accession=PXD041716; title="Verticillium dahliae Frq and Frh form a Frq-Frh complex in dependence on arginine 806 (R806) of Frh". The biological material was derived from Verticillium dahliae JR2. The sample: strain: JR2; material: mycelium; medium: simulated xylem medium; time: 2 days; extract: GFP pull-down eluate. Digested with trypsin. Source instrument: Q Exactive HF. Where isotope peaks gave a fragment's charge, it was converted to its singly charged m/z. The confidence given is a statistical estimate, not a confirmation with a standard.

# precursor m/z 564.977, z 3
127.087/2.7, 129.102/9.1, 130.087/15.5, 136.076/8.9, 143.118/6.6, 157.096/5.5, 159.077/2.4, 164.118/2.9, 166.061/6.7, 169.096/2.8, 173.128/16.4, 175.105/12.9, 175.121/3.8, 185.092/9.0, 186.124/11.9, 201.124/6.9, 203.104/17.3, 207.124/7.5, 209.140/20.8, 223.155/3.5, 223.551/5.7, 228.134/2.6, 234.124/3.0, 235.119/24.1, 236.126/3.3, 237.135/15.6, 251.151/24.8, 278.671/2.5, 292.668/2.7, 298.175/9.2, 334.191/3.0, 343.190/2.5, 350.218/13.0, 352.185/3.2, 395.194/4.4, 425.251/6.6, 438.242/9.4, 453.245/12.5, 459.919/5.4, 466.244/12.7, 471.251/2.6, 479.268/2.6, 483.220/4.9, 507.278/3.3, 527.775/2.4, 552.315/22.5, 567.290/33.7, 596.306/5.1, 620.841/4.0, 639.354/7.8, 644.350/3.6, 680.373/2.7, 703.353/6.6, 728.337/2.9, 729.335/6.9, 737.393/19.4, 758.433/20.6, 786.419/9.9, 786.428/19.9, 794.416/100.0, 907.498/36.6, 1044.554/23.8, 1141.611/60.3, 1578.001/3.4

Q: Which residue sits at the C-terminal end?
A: Arginine (R).

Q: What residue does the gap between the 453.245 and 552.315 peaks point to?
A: Observed 99.070, residue mass 99.068, matched to valine (V).

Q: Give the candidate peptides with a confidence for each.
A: TTIHVPHLGGITAGYR
Estimated probability: 99%
Close rivals: n/a

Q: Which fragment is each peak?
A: 175.121: y1; 466.244: y4; 567.290: y5; 680.373: y6; 737.393: y7; 794.416: y8; 907.498: y9; 1044.554: y10; 1141.611: y11; 620.841: y12^2+; 459.919: y13^3+; 203.104: b2; 453.245: b4; 552.315: b5; 786.428: b7; 507.278: b10^2+; 185.092: b2-H2O; 298.175: b3-H2O; 175.105: a2; 425.251: a4; 758.433: a7; 207.124: PH-CO internal; 209.140: HV-CO internal; 223.155: IH-CO internal; 228.134: LGG internal; 235.119: PH internal; 237.135: HV internal; 251.151: IH internal; 350.218: IHV internal; 136.076: immonium Y